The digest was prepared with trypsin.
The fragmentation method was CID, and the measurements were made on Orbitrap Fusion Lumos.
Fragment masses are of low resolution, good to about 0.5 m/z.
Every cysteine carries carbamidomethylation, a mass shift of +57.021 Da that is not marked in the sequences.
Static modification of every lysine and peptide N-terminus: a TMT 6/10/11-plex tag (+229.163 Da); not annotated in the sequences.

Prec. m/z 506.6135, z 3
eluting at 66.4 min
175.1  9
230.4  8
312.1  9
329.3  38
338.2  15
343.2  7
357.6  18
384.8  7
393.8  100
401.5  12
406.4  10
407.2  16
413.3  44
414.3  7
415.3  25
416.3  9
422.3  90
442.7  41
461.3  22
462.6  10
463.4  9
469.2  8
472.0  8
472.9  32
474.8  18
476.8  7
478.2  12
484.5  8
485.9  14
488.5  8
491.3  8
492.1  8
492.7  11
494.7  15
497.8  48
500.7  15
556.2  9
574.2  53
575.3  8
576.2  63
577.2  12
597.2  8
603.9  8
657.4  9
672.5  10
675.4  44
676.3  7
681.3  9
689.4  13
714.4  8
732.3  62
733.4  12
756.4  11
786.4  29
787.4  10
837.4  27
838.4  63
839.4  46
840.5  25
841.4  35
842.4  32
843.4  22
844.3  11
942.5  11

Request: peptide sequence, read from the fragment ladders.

Converting the precursor at m/z 506.6135 (3+) to neutral mass gives 1516.819 Da.

From the C-terminus, the y series, with water plus one proton (19.018) as its origin:
y1 175.1: +156.1 = R
y2 312.1: +137.0 = H
y3 413.3: +101.2 = T
y4 576.2: +162.9 = Y
y5 689.4: +113.2 = L/I
y6 786.4: +97.0 = P
What is left from the last y ion to MH+: 731.4 = an open gap

b series (read from the N-terminus; start 1.007, a proton):
b 461.3: +460.3 = possibly A + C(+57.02), after taking off the terminal +229.16 (order not shown)
b 574.2: +112.9 = L/I
b 675.4: +101.2 = T
b 732.3: +56.9 = G
b 942.5: +210.2 = possibly L/I + P (order not shown)

The steps fix {460.3}LTGPLYTHR, where a mass stands for residues that they leave open. Any L could be I.

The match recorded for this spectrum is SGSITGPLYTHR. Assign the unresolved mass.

460.3: (tmt)-SGS, 460.248 by calculation
Total: 1516.820 Da calculated, 1516.819 Da from the precursor.

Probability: 0.99
Annotation:
| m/z | ion |
|---|---|
| 175.1 | y1 |
| 312.1 | y2 |
| 413.3 | y3 |
| 576.2 | y4 |
| 689.4 | y5 |
| 786.4 | y6 |
| 393.8 | y6++ |
| 422.3 | y7++ |
| 472.9 | y8++ |
| 461.3 | b3 |
| 574.2 | b4 |
| 675.4 | b5 |
| 732.3 | b6 |
| 415.3 | b7++ |
| 942.5 | b8 |
| 472.0 | b8++ |
| 603.9 | b10++ |
| 672.5 | b11++ |
| 384.8 | y6-H2O++ |
| 657.4 | b5-H2O |
| 714.4 | b6-H2O |
| 357.6 | b6-H2O++ |
| 406.4 | b7-H2O++ |
| 500.7 | prec-H2O+++ |
| 414.3 | y3 isotope |
| 575.3 | b4 isotope |
| 577.2 | y4 isotope |
| 676.3 | b5 isotope |
| 733.4 | b6 isotope |
| 787.4 | y6 isotope |